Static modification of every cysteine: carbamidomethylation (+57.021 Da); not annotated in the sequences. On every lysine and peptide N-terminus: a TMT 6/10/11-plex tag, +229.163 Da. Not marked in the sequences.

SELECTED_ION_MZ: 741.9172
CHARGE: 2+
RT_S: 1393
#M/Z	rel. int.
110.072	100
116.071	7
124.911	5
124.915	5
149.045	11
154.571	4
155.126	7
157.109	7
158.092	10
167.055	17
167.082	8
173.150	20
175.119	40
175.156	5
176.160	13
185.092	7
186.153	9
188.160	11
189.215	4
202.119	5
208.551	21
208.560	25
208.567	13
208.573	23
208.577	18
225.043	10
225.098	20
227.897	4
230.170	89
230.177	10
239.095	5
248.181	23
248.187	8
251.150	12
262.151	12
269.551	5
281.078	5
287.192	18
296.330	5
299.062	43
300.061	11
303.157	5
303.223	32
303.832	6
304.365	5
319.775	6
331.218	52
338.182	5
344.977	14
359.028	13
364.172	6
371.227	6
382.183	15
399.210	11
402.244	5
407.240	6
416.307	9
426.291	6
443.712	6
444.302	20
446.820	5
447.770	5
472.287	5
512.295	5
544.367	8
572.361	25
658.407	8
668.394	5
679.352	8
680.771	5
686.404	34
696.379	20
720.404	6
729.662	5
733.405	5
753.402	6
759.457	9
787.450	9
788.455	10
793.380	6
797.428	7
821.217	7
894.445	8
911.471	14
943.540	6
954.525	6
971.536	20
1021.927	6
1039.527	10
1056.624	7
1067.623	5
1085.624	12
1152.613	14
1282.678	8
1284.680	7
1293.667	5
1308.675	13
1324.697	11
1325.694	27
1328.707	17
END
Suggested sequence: TLQNTPSLHSR
Confidence: 99%
Mods: only the fixed ones | Calculated monoisotopic mass: 1481.8153 Da | Error: +3.0 ppm | Intensity explained: 48% | Cleavages seen: 9 of 10 | From protein: Peroxisomal membrane protein PEX16 (PEX16, Q9Y5Y5) | Species: Homo sapiens | Precursor neutral mass: 1481.820 Da | Stretches of unproven order: P6-S7
Fragment assignments: 110.07 -> H immonium, 157.11 -> y1-H2O, 158.09 -> y1-NH3, 175.12 -> y1, 230.17 -> tag ion, 262.15 -> y2, 303.22 -> a1, 331.22 -> b1, 338.18 -> internal SLH, 382.18 -> y3-NH3, 399.21 -> y3, 416.31 -> a2, 426.29 -> b2-H2O, 444.30 -> b2, 512.30 -> y4, 544.37 -> a3, 572.36 -> b3, 658.41 -> a4, 668.39 -> b4-H2O, 679.35 -> y6-NH3, 686.40 -> b4, 696.38 -> y6, 733.41 -> prec-NH3++, 759.46 -> a5, 787.45 -> b5, 797.43 -> y7, 894.45 -> y8-NH3, 911.47 -> y8, 943.54 -> a7, 971.54 -> b7, 1039.53 -> y9, 1152.61 -> y10

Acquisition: Biological source: Homo sapiens. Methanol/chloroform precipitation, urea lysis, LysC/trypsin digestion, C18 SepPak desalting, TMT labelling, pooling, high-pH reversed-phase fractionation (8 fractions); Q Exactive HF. Experimental condition: run type: fraction series; material: cells; fraction: 8. Protease: trypsin. The instrument was Q Exactive HF, and the fragmentation method was HCD.